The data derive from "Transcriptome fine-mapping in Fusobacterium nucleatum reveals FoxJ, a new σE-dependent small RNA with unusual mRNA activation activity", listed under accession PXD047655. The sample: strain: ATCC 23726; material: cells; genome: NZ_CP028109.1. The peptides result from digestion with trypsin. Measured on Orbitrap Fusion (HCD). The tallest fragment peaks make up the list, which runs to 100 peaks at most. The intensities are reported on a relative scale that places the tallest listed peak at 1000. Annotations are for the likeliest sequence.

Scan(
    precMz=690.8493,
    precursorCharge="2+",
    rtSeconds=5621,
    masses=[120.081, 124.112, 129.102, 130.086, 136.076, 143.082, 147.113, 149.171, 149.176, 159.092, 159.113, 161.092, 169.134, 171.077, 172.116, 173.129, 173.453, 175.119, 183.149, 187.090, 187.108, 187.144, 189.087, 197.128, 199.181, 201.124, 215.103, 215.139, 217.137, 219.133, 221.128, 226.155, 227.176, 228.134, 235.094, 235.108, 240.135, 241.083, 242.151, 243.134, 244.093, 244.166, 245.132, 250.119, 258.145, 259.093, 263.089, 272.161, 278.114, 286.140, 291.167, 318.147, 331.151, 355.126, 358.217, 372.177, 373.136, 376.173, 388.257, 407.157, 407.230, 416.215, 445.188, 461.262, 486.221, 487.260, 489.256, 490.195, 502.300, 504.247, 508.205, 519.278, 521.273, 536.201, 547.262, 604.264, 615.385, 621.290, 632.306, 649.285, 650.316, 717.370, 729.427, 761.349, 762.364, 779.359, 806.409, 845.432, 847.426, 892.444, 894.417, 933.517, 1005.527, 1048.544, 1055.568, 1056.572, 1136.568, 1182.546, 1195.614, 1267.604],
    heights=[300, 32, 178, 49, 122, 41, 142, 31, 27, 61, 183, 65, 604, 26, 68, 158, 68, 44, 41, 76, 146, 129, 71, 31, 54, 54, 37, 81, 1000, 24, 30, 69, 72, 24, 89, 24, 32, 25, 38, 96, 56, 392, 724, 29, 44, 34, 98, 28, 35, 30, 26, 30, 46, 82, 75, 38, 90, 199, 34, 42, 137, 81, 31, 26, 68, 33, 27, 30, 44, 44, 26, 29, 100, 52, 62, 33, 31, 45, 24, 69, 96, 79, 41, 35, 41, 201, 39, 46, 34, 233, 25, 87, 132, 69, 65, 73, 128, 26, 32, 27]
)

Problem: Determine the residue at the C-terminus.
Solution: K (lysine).

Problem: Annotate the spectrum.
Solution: 147.113 -> y1; 244.166 -> y2; 407.230 -> y3; 521.273 -> y4; 650.316 -> y5; 779.359 -> y6; 892.444 -> y7; 1005.527 -> y8; 1136.568 -> y9; 1267.604 -> y10; 245.132 -> b2; 376.173 -> b3; 489.256 -> b4; 129.102 -> y1-H2O; 130.086 -> y1-NH3; 226.155 -> y2-H2O; 504.247 -> y4-NH3; 632.306 -> y5-H2O; 761.349 -> y6-H2O; 217.137 -> a2; 461.262 -> a4; 199.181 -> int LL-CO; 215.139 -> int LE-CO; 227.176 -> int LL; 235.094 -> int MM-CO; 241.083 -> int EE-H2O; 243.134 -> int LE; 244.093 -> int EN; 250.119 -> int NY-CO; 259.093 -> int EE; 263.089 -> int MM; 278.114 -> int NY; 355.126 -> int EEN-H2O; 358.217 -> int MLL; 372.177 -> int LEE; 373.136 -> int EEN; 407.157 -> int ENY; 486.221 -> int LEEN; 487.260 -> int MLLE; 536.201 -> int EENY; 136.076 -> imm Y

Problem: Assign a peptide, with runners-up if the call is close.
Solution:
* IMMLLEENYPK (99%)

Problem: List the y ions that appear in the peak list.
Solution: y1, y2, y3, y4, y5, y6, y7, y8, y9 and y10.

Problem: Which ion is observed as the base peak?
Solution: That's a2 at m/z 217.137, in other words the first 2 residues (IM), charge 1+, minus CO.